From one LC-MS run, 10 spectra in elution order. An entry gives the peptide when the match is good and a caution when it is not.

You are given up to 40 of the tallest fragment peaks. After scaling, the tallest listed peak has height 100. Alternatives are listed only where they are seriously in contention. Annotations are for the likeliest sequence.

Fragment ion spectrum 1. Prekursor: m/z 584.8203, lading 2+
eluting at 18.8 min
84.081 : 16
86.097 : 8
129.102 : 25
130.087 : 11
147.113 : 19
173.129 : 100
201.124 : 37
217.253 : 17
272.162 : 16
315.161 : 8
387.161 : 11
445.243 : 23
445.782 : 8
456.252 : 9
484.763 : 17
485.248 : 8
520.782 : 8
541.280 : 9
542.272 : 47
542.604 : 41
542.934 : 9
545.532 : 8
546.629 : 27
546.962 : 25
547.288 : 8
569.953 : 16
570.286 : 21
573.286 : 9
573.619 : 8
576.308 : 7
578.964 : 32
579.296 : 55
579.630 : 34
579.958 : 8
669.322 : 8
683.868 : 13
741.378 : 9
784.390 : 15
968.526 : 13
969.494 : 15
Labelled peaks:
  147.113 y1
  784.390 y6
  968.526 y8
  484.763 y8++
  201.124 b2
  272.162 b3
  129.102 y1-H2O
  130.087 y1-NH3
  173.129 a2
  576.308 p-NH3++
  84.081 immonium K-NH3
  86.097 immonium L/I
Assignment: SIAIENKEHK
Probability: 90%
Next best: nothing close
Molecular formula: C50H85N15O17
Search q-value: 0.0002
Order not fixed by the main ion series: S1-I2, E5-H9

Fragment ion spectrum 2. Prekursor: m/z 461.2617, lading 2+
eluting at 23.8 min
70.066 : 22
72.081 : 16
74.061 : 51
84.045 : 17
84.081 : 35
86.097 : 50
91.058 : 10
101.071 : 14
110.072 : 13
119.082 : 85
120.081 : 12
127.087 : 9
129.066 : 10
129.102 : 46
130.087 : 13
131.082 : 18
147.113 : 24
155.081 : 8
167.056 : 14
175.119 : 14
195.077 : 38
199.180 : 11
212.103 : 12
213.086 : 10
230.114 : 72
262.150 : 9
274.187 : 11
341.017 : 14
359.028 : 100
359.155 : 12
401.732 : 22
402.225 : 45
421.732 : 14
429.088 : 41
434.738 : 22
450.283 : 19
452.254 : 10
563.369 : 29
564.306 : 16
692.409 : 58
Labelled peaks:
  147.113 y1
  450.283 y3
  563.369 y4
  692.409 y5
  230.114 b2
  359.155 b3
  129.102 y1-H2O
  130.087 y1-NH3
  401.732 y6-H2O++
  402.225 y6-NH3++
  212.103 b2-H2O
  213.086 b2-NH3
  74.061 a1
  452.254 p-H2O++
  84.045 immonium E-H2O
  84.081 immonium K-NH3
  86.097 immonium L/I
  101.071 immonium Q
  120.081 immonium F
Assignment: TQELFRK
Probability: 98%
Next best: nothing close
Molecular formula: C41H68N12O12
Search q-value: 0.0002
Order not fixed by the main ion series: T1-Q2, F5-R6

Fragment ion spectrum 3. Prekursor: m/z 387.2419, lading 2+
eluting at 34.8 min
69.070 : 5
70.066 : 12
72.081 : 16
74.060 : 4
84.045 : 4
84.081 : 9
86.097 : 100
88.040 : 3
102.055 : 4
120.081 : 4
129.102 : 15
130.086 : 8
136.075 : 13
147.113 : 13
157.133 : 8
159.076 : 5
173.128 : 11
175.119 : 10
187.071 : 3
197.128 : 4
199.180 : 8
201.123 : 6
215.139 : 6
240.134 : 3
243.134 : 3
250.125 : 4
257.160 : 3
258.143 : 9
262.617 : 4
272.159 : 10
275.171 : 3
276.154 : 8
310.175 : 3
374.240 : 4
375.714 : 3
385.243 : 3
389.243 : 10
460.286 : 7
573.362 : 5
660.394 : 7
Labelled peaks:
  147.113 y1
  276.154 y2
  389.243 y3
  573.362 y5
  660.394 y6
  201.123 b2
  272.159 b3
  385.243 b4
  129.102 y1-H2O
  130.086 y1-NH3
  258.143 y2-H2O
  173.128 a2
  159.076 internal SA
  215.139 internal IE-CO
  243.134 internal IE
  84.045 immonium E-H2O
  84.081 immonium K-NH3
  86.097 immonium L/I
  102.055 immonium E
Assignment: ISAIIEK
Probability: 98%
Next best: nothing close
Molecular formula: C35H64N8O11
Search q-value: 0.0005
Order not fixed by the main ion series: none

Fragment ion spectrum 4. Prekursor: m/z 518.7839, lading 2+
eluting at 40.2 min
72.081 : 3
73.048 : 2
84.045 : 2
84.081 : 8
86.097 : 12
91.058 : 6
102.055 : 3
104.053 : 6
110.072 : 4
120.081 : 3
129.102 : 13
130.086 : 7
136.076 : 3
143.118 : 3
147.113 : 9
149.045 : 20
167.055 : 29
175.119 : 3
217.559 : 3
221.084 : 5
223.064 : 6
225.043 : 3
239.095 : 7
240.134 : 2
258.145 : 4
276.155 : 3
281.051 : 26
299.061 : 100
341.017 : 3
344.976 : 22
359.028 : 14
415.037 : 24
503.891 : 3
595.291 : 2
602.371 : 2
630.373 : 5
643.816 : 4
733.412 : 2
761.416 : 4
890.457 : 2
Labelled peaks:
  147.113 y1
  276.155 y2
  630.373 b5
  761.416 b6
  890.457 b7
  129.102 y1-H2O
  130.086 y1-NH3
  258.145 y2-H2O
  72.081 immonium V
  84.045 immonium E-H2O
  84.081 immonium K-NH3
  86.097 immonium L/I
  102.055 immonium E
  104.053 immonium M
  120.081 immonium F
Assignment: VRFNLMEK
Probability: 90%
Next best: nothing close
Molecular formula: C46H77N13O12S
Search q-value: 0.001
Order not fixed by the main ion series: V1-L5

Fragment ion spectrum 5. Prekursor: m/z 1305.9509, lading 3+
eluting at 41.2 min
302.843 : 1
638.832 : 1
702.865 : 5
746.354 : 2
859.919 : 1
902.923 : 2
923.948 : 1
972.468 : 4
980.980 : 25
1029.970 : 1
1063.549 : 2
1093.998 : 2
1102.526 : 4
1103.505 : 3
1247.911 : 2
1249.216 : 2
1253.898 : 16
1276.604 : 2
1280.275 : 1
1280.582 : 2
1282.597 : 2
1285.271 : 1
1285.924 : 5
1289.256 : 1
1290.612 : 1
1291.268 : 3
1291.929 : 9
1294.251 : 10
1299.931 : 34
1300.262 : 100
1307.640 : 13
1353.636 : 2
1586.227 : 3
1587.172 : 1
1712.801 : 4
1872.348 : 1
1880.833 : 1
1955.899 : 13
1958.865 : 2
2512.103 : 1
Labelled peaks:
  1063.549 y8
  638.832 y10++
  702.865 y11++
  859.919 y15++
  923.948 y16++
  980.980 y17++
  1102.526 y20++
  746.354 b6
  1353.636 b12
  1712.801 b15
  1955.899 b18
  2512.103 b24
  972.468 y17-NH3++
  1029.970 y18-NH3++
  1093.998 y20-NH3++
  1299.931 p-H2O+++
  1300.262 p-NH3+++
Assignment: RPQYSNPPVQGEVMEGADNQGAGEQGRPVRQNMYR
Probability: 90%
Next best: nothing close
Molecular formula: C162H255N55O55S2
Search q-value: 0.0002
Order not fixed by the main ion series: R1-N6, P7-E12, V13-E15, G16-D18, G21-E24, G26-R27, P28-R35

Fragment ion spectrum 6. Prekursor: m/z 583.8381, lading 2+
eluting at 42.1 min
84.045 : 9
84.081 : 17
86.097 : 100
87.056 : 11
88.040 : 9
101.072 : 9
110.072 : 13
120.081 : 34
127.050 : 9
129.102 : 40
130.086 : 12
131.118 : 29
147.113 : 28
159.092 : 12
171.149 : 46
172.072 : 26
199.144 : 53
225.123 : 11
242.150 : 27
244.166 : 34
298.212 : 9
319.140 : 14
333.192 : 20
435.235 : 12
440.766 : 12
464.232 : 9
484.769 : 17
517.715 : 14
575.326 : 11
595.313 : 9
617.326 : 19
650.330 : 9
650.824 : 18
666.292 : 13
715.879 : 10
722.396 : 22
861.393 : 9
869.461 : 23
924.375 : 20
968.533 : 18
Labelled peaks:
  147.113 y1
  575.326 y5
  722.396 y6
  869.461 y7
  435.235 y7++
  968.533 y8
  484.769 y8++
  199.144 b2
  298.212 b3
  129.102 y1-H2O
  130.086 y1-NH3
  171.149 a2
  84.081 immonium K-NH3
  87.056 immonium N
  120.081 immonium F
Assignment: VVVFFTRNGK
Probability: 99%
Next best: nothing close
Molecular formula: C55H87N15O13
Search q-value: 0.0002
Order not fixed by the main ion series: T6-G9

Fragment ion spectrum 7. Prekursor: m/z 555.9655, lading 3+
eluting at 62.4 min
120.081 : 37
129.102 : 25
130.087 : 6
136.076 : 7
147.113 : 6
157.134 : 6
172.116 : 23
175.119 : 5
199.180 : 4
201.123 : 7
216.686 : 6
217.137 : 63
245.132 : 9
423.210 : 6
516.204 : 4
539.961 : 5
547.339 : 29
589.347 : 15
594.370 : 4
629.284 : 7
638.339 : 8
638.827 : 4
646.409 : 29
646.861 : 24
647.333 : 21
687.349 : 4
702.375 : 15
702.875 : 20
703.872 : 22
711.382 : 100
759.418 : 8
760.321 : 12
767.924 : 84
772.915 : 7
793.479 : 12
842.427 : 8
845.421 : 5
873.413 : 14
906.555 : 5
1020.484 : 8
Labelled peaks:
  147.113 y1
  547.339 y4
  646.409 y5
  793.479 y6
  906.555 y7
  589.347 y9++
  646.861 y10++
  711.382 y11++
  767.924 y12++
  245.132 b2
  873.413 b7
  1020.484 b8
  129.102 y1-H2O
  130.087 y1-NH3
  702.375 y11-H2O++
  702.875 y11-NH3++
  759.418 y12-NH3++
  217.137 a2
  845.421 a7
  516.204 internal EDRD
  120.081 immonium F
Assignment: MLEDRDLFVMRLK
Probability: 99%
Next best: nothing close
Molecular formula: C73H124N20O20S2
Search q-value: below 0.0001
Order not fixed by the main ion series: R5-D6, M10-L12

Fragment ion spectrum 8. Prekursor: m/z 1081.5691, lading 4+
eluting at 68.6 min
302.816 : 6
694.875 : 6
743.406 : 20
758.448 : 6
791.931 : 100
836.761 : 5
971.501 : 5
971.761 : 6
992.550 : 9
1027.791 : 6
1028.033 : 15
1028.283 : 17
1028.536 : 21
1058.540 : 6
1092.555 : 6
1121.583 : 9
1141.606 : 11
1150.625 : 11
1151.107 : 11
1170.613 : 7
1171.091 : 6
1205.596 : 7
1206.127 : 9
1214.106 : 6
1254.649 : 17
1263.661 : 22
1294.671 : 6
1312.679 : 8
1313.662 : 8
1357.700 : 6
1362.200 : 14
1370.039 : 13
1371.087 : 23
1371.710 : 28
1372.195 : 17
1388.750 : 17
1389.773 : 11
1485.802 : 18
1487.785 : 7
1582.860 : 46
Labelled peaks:
  758.448 y7
  992.550 y9
  1121.583 y10
  1388.750 y13
  694.875 y13++
  1485.802 y14
  743.406 y14++
  1582.860 y15
  791.931 y15++
  1294.671 y36+++
  1370.039 y38+++
  1027.791 y38++++
  1263.661 b12
  1371.710 y13-NH3
  1312.679 b24-H2O++
  1362.200 b25-H2O++
  1028.033 y38++++ isotope
  1028.283 y38++++ 2nd isotope
  1028.536 y38++++ 3rd isotope
Assignment: SQPEPSPVLSQLSQRQQHQTQAVSVPPPGLESFSSLAKPR
Probability: 60%
Next best: something else, 40%

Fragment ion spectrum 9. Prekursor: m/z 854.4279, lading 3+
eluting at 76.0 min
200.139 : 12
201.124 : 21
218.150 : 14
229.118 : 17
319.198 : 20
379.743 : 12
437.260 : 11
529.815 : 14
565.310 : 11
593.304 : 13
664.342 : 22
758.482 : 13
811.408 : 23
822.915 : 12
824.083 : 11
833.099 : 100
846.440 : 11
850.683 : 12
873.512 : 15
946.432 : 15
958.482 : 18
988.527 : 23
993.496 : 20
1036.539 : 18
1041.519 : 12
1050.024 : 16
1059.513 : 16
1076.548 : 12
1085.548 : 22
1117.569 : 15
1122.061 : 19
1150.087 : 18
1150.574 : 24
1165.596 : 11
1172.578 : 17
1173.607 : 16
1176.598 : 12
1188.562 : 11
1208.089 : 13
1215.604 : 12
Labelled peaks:
  218.150 y2
  319.198 y3
  529.815 y9++
  946.432 b8
  1059.513 b9
  1188.562 b10
  1122.061 b19++
  1172.578 b20++
  1208.089 b21++
  200.139 y2-H2O
  201.124 y2-NH3
  1041.519 b9-H2O
  833.099 p-CH4SO+++
Assignment: M[+15.9949]LAEREEALEEADELERLVTAK
Probability: 90%
Next best: nothing close
Molecular formula: C107H181N29O41S
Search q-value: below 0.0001
Order not fixed by the main ion series: M1-A8, E11-D13, E14-V19
Probable co-eluting peptide: DLLNHAFFQEETGVRVELAEEDDGEKIAIK, charge 4, m/z 854.68; its peaks: b2 229.118, b5 593.304, b6 664.342, y7 758.482, b7 811.408, y8 873.512, b8 958.482, y9 988.527, y10 1117.569

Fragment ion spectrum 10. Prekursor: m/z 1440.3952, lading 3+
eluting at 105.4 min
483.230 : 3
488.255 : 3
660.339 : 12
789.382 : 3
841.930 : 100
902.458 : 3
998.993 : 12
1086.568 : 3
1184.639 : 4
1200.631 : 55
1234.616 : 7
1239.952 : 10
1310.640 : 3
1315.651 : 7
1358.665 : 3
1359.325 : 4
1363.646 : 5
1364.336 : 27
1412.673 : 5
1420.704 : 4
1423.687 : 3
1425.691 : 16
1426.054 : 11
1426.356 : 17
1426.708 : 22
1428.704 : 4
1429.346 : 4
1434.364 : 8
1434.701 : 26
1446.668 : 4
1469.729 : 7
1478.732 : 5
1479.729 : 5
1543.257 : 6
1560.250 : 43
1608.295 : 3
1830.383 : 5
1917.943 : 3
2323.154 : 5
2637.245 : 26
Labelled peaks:
  488.255 y6
  660.339 y8
  789.382 y9
  902.458 y10
  1086.568 y12
  1200.631 y13
  1315.651 y14
  1469.729 y16
  841.930 y18++
  998.993 y21++
  1478.732 y29++
  1543.257 y30++
  1234.616 b10
  1363.646 b11
  2323.154 b19
  2637.245 b22
  1425.691 b24++
  1560.250 b27++
  1830.383 b32++
  1446.668 b12-H2O
  1310.640 b22-NH3++
  1608.295 b28-H2O++
  1434.364 p-H2O+++
  1434.701 p-NH3+++
Assignment: VEFPEARIYEETLNILLYEAQDGRGPDNALLEATGGAAGR
Probability: 90%
Next best: nothing close
Molecular formula: C189H296N52O64
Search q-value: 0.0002
Order not fixed by the main ion series: V1-E10, T12-E19, A20-D22, G23-R24, G25-P26, A29-L30, A33-T34, G35-R40

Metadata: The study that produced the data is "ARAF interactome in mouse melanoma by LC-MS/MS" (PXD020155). The material is from Mus musculus. NP40 lysis; anti-ARAF immunoprecipitation with protein-A magnetic beads; on-bead trypsin/LysC digestion; C18 StageTip desalting; nanoLC on a 50 cm C18 column; Q Exactive HF-X, data-dependent top-20 HCD, label-free. Conditions of this sample: strain: NRAS-mutated mouse melanoma cells; material: cultured melanoma cells; medium: HAM F-12 with 10% fetal bovine serum; extract: anti-ARAF immunoprecipitation, on-bead tryptic digest. Proteins were digested with trypsin. Fragment spectra were generated by HCD and measured on Q Exactive HF-X.